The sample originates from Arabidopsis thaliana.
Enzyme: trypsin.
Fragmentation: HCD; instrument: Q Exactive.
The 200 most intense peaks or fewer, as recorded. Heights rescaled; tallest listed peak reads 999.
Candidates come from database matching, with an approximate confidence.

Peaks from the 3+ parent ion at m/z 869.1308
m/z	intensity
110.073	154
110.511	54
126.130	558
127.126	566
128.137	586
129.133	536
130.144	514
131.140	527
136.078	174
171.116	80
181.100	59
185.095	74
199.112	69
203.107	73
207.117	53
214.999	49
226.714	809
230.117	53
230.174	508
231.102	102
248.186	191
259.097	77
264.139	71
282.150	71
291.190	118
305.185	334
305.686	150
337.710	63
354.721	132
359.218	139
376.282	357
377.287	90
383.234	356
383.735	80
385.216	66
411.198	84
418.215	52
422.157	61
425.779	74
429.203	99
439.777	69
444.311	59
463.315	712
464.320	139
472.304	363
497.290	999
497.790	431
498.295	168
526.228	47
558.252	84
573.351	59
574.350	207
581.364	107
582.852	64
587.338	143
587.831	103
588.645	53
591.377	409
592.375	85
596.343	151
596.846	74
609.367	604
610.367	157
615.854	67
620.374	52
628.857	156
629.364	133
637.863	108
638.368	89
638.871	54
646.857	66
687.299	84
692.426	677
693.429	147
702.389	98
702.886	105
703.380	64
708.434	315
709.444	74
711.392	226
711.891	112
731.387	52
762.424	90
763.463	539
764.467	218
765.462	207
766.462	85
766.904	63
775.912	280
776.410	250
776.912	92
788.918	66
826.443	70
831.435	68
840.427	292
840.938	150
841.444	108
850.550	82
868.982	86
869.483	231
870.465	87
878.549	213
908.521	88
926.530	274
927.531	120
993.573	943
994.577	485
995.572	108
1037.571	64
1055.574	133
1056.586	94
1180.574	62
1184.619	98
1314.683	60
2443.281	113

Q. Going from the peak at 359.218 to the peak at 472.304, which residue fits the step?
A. The difference is 113.086, which corresponds to leucine or isoleucine (L/I), residue mass 113.084.

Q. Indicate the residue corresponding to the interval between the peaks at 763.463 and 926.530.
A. That is a gap of 163.067, so it matches tyrosine (Y) (residue mass 163.063).

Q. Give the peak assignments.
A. [(376.282, "y1"), (463.315, "y2"), (591.377, "y3"), (692.426, "y4"), (763.463, "y5"), (926.530, "y6"), (1055.574, "y7"), (1184.619, "y8"), (359.218, "b1"), (472.304, "b2"), (609.367, "b3"), (305.185, "b3(2+)"), (708.434, "b4"), (354.721, "b4(2+)"), (383.234, "b5(2+)"), (878.549, "b6"), (439.777, "b6(2+)"), (993.573, "b7"), (497.290, "b7(2+)"), (596.343, "b9(2+)"), (711.392, "b11(2+)"), (775.912, "b12(2+)"), (840.427, "b13(2+)"), (574.350, "y3-NH3"), (337.710, "y4-H2O(2+)"), (908.521, "y6-H2O"), (1037.571, "y7-H2O"), (587.338, "b9-H2O(2+)"), (637.863, "b10-H2O(2+)"), (702.389, "b11-H2O(2+)"), (766.904, "b12-H2O(2+)"), (831.435, "b13-H2O(2+)"), (444.311, "a2"), (581.364, "a3"), (850.550, "a6"), (171.116, "int(GL)"), (181.100, "int(PT-H2O)"), (185.095, "int(TT-H2O)"), (199.112, "int(PT)"), (203.107, "int(TT)"), (230.117, "int(TQ)"), (231.102, "int(TE)"), (259.097, "int(EE)"), (385.216, "int(VGLD)"), (422.157, "int(EEY)"), (429.203, "int(PTTE)"), (558.252, "int(PTTEE)"), (687.299, "int(PTTEEE)"), (110.073, "imm. H"), (136.078, "imm. Y"), (230.174, "whole tag"), (126.130, "reporter"), (127.126, "reporter"), (128.137, "reporter"), (129.133, "reporter"), (130.144, "reporter"), (131.140, "reporter"), (305.686, "b3(2+) iso1"), (377.287, "y1 iso1"), (383.735, "b5(2+) iso1"), (464.320, "y2 iso1"), (497.790, "b7(2+) iso1"), (498.295, "b7(2+) iso2"), (587.831, "b9-H2O(2+) iso1"), (592.375, "y3 iso1"), (596.846, "b9(2+) iso1"), (610.367, "b3 iso1"), (638.368, "b10-H2O(2+) iso1"), (638.871, "b10-H2O(2+) iso2"), (693.429, "y4 iso1"), (702.886, "b11-H2O(2+) iso1"), (703.380, "b11-H2O(2+) iso2"), (709.444, "b4 iso1"), (711.891, "b11(2+) iso1"), (764.467, "y5 iso1"), (765.462, "y5 iso2"), (766.462, "y5 iso3"), (776.410, "b12(2+) iso1"), (776.912, "b12(2+) iso2"), (840.938, "b13(2+) iso1"), (841.444, "b13(2+) iso2"), (927.531, "y6 iso1"), (994.577, "b7 iso1"), (995.572, "b7 iso2"), (1056.586, "y7 iso1")]

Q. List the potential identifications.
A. [TMT6plex]-ELHVGLDPTTEEEYATQSK[TMT6plex], 99%